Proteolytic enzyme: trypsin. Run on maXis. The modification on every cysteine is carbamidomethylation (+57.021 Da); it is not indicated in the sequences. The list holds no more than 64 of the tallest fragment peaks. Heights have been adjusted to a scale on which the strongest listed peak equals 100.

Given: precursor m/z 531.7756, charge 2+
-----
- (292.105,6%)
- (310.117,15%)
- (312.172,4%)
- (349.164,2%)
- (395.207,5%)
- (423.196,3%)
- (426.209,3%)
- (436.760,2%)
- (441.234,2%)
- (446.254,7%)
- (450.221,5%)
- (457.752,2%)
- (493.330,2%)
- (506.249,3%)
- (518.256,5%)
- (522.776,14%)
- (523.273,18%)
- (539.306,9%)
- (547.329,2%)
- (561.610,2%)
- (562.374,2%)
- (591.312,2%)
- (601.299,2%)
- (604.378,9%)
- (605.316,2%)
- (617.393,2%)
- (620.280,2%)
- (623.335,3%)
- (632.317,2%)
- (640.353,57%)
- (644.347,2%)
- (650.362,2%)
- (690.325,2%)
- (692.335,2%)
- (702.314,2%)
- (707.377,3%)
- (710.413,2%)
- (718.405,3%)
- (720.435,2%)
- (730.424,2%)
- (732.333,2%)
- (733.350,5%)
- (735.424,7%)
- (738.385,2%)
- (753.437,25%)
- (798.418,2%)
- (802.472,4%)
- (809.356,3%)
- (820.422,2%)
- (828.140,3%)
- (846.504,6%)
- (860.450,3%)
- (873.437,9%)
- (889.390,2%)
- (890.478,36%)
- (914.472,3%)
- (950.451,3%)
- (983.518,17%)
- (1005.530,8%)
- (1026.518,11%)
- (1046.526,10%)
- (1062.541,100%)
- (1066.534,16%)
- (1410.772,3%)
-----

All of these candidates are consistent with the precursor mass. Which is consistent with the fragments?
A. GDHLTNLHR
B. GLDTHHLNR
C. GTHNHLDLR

A = GDHLTNLHR.

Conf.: firm
Identified fragments: 312.172 (y_2), 539.306 (y_4), 640.353 (y_5), 753.437 (y_6), 890.478 (y_7), 1005.530 (y_8), 310.117 (b_3), 423.196 (b_4), 623.335 (y_5-NH3), 735.424 (y_6-H2O), 292.105 (b_3-H2O), 620.280 (b_6-H2O), 733.350 (b_7-H2O), 395.207 (a_4), 522.776 (parent-H2O^2), 1062.541 (parent), 523.273 (parent-H2O^2 13C)